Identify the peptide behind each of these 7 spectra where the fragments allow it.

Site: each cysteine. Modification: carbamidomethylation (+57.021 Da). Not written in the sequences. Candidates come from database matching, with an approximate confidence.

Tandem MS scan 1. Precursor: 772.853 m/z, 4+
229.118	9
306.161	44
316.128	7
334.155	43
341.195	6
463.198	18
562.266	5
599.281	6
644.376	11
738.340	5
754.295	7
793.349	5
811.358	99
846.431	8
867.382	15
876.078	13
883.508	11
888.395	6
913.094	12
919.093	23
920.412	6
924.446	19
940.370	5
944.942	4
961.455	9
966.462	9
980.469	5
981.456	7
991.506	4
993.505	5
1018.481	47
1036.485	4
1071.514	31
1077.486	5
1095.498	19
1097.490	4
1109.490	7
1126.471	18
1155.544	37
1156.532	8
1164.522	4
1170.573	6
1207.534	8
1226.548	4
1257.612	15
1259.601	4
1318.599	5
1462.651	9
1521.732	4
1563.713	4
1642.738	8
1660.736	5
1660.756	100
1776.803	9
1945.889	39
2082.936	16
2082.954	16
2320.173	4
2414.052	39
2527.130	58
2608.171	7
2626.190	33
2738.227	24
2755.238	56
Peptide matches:
- FWEVISDEHGIDPTGSYHGDSDLQLDR | 99%
Annotation:
229.118	9	internal EV
306.161	44	a2
316.128	7	internal WE
334.155	43	b2
341.195	6	unknown
463.198	18	b3
562.266	5	b4
599.281	6	unknown
644.376	11	y5
738.340	5	unknown
754.295	7	unknown
793.349	5	unknown
811.358	99	unknown
846.431	8	y7
867.382	15	unknown
876.078	13	y24^3
883.508	11	unknown
888.395	6	y16^2
913.094	12	unknown
919.093	23	y25^3
920.412	6	unknown
924.446	19	unknown
940.370	5	unknown
944.942	4	y17^2
961.455	9	y8
966.462	9	unknown
980.469	5	unknown
981.456	7	unknown
991.506	4	unknown
993.505	5	unknown
1018.481	47	y9
1036.485	4	unknown
1071.514	31	unknown
1077.486	5	unknown
1095.498	19	unknown
1097.490	4	y20-H2O^2
1109.490	7	unknown
1126.471	18	unknown
1155.544	37	y10
1156.532	8	unknown
1164.522	4	unknown
1170.573	6	unknown
1207.534	8	y22^2
1226.548	4	unknown
1257.612	15	unknown
1259.601	4	unknown
1318.599	5	y11
1462.651	9	y13
1521.732	4	unknown
1563.713	4	y14
1642.738	8	y15-H2O
1660.736	5	unknown
1660.756	100	y15
1776.803	9	unknown
1945.889	39	y18
2082.936	16	unknown
2082.954	16	y19
2320.173	4	unknown
2414.052	39	y22
2527.130	58	y23
2608.171	7	y24-H2O
2626.190	33	y24
2738.227	24	y25-NH3
2755.238	56	y25

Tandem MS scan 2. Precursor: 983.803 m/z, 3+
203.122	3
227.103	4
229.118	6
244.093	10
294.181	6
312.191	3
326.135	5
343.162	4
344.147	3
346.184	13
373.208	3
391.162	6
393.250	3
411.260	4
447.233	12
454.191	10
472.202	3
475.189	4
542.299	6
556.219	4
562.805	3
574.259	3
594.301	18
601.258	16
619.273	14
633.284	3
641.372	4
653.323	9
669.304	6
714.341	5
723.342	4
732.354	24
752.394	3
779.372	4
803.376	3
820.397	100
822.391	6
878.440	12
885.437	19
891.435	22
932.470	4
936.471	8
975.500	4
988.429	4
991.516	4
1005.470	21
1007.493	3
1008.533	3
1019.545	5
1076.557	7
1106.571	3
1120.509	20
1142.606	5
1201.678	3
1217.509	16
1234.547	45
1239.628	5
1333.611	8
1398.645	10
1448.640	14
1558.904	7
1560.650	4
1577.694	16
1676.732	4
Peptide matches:
- EVDQFLPITVMVEDVNDNAPEFTGNR | 99%
Annotation:
203.122	3	unknown
227.103	4	internal PE
229.118	6	b2
244.093	10	internal DQ
294.181	6	internal PIT-H2O
312.191	3	internal PIT
326.135	5	b3-H2O
343.162	4	internal VDQ
344.147	3	b3
346.184	13	y3
373.208	3	unknown
391.162	6	internal DQF
393.250	3	unknown
411.260	4	internal PITV
447.233	12	y4
454.191	10	b4-H2O
472.202	3	b4
475.189	4	internal MVED
542.299	6	internal PITVM
556.219	4	unknown
562.805	3	unknown
574.259	3	unknown
594.301	18	y5
601.258	16	b5-H2O
619.273	14	b5
633.284	3	unknown
641.372	4	internal PITVMV
653.323	9	unknown
669.304	6	unknown
714.341	5	b6-H2O
723.342	4	y6
732.354	24	b6
752.394	3	unknown
779.372	4	unknown
803.376	3	y7-NH3
820.397	100	y7
822.391	6	unknown
878.440	12	unknown
885.437	19	unknown
891.435	22	y8
932.470	4	unknown
936.471	8	unknown
975.500	4	unknown
988.429	4	unknown
991.516	4	unknown
1005.470	21	y9
1007.493	3	unknown
1008.533	3	unknown
1019.545	5	unknown
1076.557	7	unknown
1106.571	3	unknown
1120.509	20	y10
1142.606	5	b10
1201.678	3	unknown
1217.509	16	y11-NH3
1234.547	45	y11
1239.628	5	unknown
1333.611	8	y12
1398.645	10	unknown
1448.640	14	y13
1558.904	7	unknown
1560.650	4	y14-NH3
1577.694	16	y14
1676.732	4	y15

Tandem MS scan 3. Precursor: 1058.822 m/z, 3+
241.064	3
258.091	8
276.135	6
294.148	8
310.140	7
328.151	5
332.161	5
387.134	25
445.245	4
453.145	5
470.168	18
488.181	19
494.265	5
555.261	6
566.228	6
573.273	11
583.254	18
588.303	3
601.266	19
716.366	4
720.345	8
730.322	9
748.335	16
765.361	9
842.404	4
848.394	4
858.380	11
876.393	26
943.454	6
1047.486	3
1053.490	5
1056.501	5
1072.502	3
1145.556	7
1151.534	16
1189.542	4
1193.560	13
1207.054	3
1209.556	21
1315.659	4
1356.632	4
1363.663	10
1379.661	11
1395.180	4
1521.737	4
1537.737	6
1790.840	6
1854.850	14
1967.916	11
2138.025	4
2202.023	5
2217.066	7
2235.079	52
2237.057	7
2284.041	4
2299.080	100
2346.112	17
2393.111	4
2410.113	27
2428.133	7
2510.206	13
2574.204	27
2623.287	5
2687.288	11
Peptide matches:
- CPETLFQPSFIGMESAGIHETAYNSIM(+15.99)K | 95%
Annotation:
241.064	3	unknown
258.091	8	b2
276.135	6	internal FQ
294.148	8	y2
310.140	7	internal PET-H2O
328.151	5	internal PET
332.161	5	internal PSF
387.134	25	b3
445.245	4	internal PSFI
453.145	5	unknown
470.168	18	b4-H2O
488.181	19	b4
494.265	5	y4
555.261	6	unknown
566.228	6	unknown
573.273	11	a5
583.254	18	b5-H2O
588.303	3	internal PETLF
601.266	19	b5
716.366	4	internal PETLFQ
720.345	8	unknown
730.322	9	b6-H2O
748.335	16	b6
765.361	9	unknown
842.404	4	y7
848.394	4	a7
858.380	11	b7-H2O
876.393	26	b7
943.454	6	y8
1047.486	3	unknown
1053.490	5	unknown
1056.501	5	unknown
1072.502	3	y9
1145.556	7	y10-CH4SO
1151.534	16	unknown
1189.542	4	b10-H2O
1193.560	13	unknown
1207.054	3	unknown
1209.556	21	y10
1315.659	4	y12-CH4SO
1356.632	4	unknown
1363.663	10	unknown
1379.661	11	y12
1395.180	4	unknown
1521.737	4	unknown
1537.737	6	y14
1790.840	6	y17-CH4SO
1854.850	14	y17
1967.916	11	y18
2138.025	4	y20-CH4SO
2202.023	5	y20
2217.066	7	unknown
2235.079	52	y21-CH4SO
2237.057	7	unknown
2284.041	4	unknown
2299.080	100	y21
2346.112	17	unknown
2393.111	4	unknown
2410.113	27	y22-NH3
2428.133	7	unknown
2510.206	13	y23-CH4SO
2574.204	27	y23
2623.287	5	y24-CH4SO
2687.288	11	y24

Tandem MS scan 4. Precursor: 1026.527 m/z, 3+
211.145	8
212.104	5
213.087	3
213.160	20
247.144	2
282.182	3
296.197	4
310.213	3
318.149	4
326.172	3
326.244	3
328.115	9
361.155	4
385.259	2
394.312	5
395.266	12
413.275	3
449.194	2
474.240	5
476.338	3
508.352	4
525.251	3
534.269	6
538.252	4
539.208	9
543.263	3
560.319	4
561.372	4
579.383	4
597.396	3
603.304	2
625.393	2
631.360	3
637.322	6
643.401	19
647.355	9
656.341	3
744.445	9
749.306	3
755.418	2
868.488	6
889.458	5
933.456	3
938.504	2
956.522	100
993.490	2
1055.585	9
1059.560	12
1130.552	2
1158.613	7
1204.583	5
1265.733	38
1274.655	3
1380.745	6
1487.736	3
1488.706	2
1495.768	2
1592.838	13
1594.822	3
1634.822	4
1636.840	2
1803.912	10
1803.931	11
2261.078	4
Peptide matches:
- VLLSICSLLCDPNPDDPLVPDIAHIYK | 99%
Annotation:
211.145	8	internal PL
212.104	5	internal PN
213.087	3	internal DP
213.160	20	b2
247.144	2	unknown
282.182	3	unknown
296.197	4	unknown
310.213	3	internal PLV
318.149	4	unknown
326.172	3	internal DPL
326.244	3	b3
328.115	9	internal PDD
361.155	4	internal SIC
385.259	2	unknown
394.312	5	unknown
395.266	12	b4-H2O
413.275	3	b4
449.194	2	unknown
474.240	5	internal LSIC
476.338	3	unknown
508.352	4	b5-H2O
525.251	3	unknown
534.269	6	internal PDIAH
538.252	4	internal PDDPL
539.208	9	internal PNPDD
543.263	3	unknown
560.319	4	y4
561.372	4	unknown
579.383	4	unknown
597.396	3	unknown
603.304	2	unknown
625.393	2	unknown
631.360	3	y5
637.322	6	internal PDDPLV
643.401	19	unknown
647.355	9	internal PDIAHI
656.341	3	unknown
744.445	9	y6
749.306	3	unknown
755.418	2	b7-H2O
868.488	6	b8-H2O
889.458	5	unknown
933.456	3	unknown
938.504	2	y8-H2O
956.522	100	y8
993.490	2	unknown
1055.585	9	y9
1059.560	12	unknown
1130.552	2	unknown
1158.613	7	unknown
1204.583	5	unknown
1265.733	38	y11
1274.655	3	b11
1380.745	6	y12
1487.736	3	unknown
1488.706	2	unknown
1495.768	2	y13
1592.838	13	y14
1594.822	3	unknown
1634.822	4	unknown
1636.840	2	unknown
1803.912	10	unknown
1803.931	11	y16
2261.078	4	unknown

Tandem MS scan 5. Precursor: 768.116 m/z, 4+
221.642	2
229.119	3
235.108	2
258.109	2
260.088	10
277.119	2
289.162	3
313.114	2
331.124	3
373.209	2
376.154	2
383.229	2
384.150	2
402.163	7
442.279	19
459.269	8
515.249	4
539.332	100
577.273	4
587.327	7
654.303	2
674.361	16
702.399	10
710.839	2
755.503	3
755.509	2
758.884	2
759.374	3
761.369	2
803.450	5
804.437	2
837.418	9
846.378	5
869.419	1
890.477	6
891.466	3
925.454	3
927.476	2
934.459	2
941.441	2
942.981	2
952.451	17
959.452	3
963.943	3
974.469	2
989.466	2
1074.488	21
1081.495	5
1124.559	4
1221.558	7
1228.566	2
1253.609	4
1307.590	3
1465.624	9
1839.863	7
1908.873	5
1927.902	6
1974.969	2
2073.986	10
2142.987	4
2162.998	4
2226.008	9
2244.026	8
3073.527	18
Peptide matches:
- SGDAAIVEM(+15.99)IPGKPM(+15.99)CVESFSEYPPLGR | 85%
Annotation:
221.642	2	y4^2
229.119	3	unknown
235.108	2	unknown
258.109	2	internal DAA
260.088	10	b3
277.119	2	unknown
289.162	3	unknown
313.114	2	b4-H2O
331.124	3	b4
373.209	2	unknown
376.154	2	internal VEM(+15.99)
383.229	2	unknown
384.150	2	b5-H2O
402.163	7	b5
442.279	19	y4
459.269	8	unknown
515.249	4	b6
539.332	100	y5
577.273	4	unknown
587.327	7	unknown
654.303	2	unknown
674.361	16	unknown
702.399	10	y6
710.839	2	unknown
755.503	3	unknown
755.509	2	unknown
758.884	2	unknown
759.374	3	unknown
761.369	2	unknown
803.450	5	unknown
804.437	2	unknown
837.418	9	unknown
846.378	5	unknown
869.419	1	unknown
890.477	6	unknown
891.466	3	unknown
925.454	3	unknown
927.476	2	unknown
934.459	2	unknown
941.441	2	unknown
942.981	2	unknown
952.451	17	unknown
959.452	3	b18^2
963.943	3	unknown
974.469	2	unknown
989.466	2	unknown
1074.488	21	unknown
1081.495	5	unknown
1124.559	4	unknown
1221.558	7	unknown
1228.566	2	y21^2
1253.609	4	unknown
1307.590	3	unknown
1465.624	9	unknown
1839.863	7	unknown
1908.873	5	unknown
1927.902	6	unknown
1974.969	2	unknown
2073.986	10	unknown
2142.987	4	unknown
2162.998	4	y19-NH3
2226.008	9	unknown
2244.026	8	unknown
3073.527	18	unknown

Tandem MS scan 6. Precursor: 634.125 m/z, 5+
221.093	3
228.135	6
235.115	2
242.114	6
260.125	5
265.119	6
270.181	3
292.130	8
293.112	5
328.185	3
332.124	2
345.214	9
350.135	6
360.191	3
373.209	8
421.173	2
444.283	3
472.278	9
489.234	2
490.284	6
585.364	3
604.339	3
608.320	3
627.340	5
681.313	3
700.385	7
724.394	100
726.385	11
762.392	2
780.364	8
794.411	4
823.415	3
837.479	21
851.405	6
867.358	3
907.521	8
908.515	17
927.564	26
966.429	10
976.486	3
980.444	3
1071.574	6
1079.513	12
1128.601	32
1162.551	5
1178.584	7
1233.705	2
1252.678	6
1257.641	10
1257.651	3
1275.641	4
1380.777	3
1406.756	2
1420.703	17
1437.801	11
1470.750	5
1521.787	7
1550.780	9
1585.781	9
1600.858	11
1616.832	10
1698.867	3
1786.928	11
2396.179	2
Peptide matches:
- TTGIVLDAGDGVTHNVPVYEGYALPHAIMR | 99%
Annotation:
221.093	3	internal GY
228.135	6	unknown
235.115	2	unknown
242.114	6	b3-H2O
260.125	5	b3
265.119	6	internal YE-CO
270.181	3	internal GIV
292.130	8	internal GYA
293.112	5	internal YE
328.185	3	internal VLD
332.124	2	internal YEG-H2O
345.214	9	a4
350.135	6	internal YEG
360.191	3	internal PVY
373.209	8	b4
421.173	2	internal EGYA
444.283	3	a5
472.278	9	b5
489.234	2	internal PVYE
490.284	6	y4
585.364	3	b6
604.339	3	unknown
608.320	3	unknown
627.340	5	y5
681.313	3	unknown
700.385	7	b7
724.394	100	y6
726.385	11	unknown
762.392	2	unknown
780.364	8	unknown
794.411	4	unknown
823.415	3	unknown
837.479	21	y7
851.405	6	unknown
867.358	3	unknown
907.521	8	unknown
908.515	17	y8
927.564	26	unknown
966.429	10	unknown
976.486	3	unknown
980.444	3	unknown
1071.574	6	y9
1079.513	12	unknown
1128.601	32	y10
1162.551	5	unknown
1178.584	7	unknown
1233.705	2	unknown
1252.678	6	unknown
1257.641	10	y11
1257.651	3	unknown
1275.641	4	unknown
1380.777	3	unknown
1406.756	2	unknown
1420.703	17	y12
1437.801	11	unknown
1470.750	5	unknown
1521.787	7	unknown
1550.780	9	b16
1585.781	9	unknown
1600.858	11	unknown
1616.832	10	y14
1698.867	3	y15-NH3
1786.928	11	unknown
2396.179	2	y22

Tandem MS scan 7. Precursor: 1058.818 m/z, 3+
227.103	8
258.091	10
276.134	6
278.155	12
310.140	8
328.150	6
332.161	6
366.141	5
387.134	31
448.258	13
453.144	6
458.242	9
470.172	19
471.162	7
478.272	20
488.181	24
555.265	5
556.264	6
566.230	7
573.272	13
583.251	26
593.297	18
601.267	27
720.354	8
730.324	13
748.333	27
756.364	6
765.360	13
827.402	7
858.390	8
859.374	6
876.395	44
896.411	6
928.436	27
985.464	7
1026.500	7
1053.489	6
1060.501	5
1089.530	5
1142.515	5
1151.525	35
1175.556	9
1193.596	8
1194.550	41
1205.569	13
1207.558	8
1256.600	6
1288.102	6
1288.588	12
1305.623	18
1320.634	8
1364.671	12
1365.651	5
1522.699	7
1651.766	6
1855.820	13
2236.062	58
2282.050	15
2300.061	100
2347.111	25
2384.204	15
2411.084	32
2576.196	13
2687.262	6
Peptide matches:
- CPETLFQPSFIGM(+15.99)ESAGIHETAYNSIMK | 45%
- CPETLFQPSFIGM(+15.99)ESAGIHETTYNGIMK | 45%
More than one sequence is compatible with the scan.
Annotation under the best match:
227.103	8	unknown
258.091	10	b2
276.134	6	unknown
278.155	12	y2
310.140	8	internal PET-H2O
328.150	6	internal PET
332.161	6	internal PSF
366.141	5	unknown
387.134	31	b3
448.258	13	unknown
453.144	6	unknown
458.242	9	unknown
470.172	19	b4-H2O
471.162	7	unknown
478.272	20	y4
488.181	24	b4
555.265	5	unknown
556.264	6	unknown
566.230	7	unknown
573.272	13	a5
583.251	26	b5-H2O
593.297	18	unknown
601.267	27	b5
720.354	8	unknown
730.324	13	b6-H2O
748.333	27	b6
756.364	6	unknown
765.360	13	unknown
827.402	7	unknown
858.390	8	b7-H2O
859.374	6	b7-NH3
876.395	44	b7
896.411	6	unknown
928.436	27	unknown
985.464	7	unknown
1026.500	7	unknown
1053.489	6	unknown
1060.501	5	unknown
1089.530	5	unknown
1142.515	5	unknown
1151.525	35	unknown
1175.556	9	y10-H2O
1193.596	8	unknown
1194.550	41	unknown
1205.569	13	y22-NH3^2
1207.558	8	b10
1256.600	6	unknown
1288.102	6	unknown
1288.588	12	unknown
1305.623	18	unknown
1320.634	8	b11
1364.671	12	unknown
1365.651	5	unknown
1522.699	7	unknown
1651.766	6	unknown
1855.820	13	unknown
2236.062	58	unknown
2282.050	15	y21-NH3
2300.061	100	unknown
2347.111	25	unknown
2384.204	15	unknown
2411.084	32	unknown
2576.196	13	unknown
2687.262	6	y24

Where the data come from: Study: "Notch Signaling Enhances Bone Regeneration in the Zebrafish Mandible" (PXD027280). In terms of species, the sample is from Danio rerio. Homogenized mandible tissue protein (200 µg) digested by FASP with LysC and trypsin, C18 desalted; nanoUPLC 180 min reversed-phase gradient on Q Exactive HF, positive ESI, Top15 data-dependent HCD. Protein cleavage by trypsin. Which instrument? Q Exactive HF. Charge deconvolution was applied to those fragments whose charge was readable.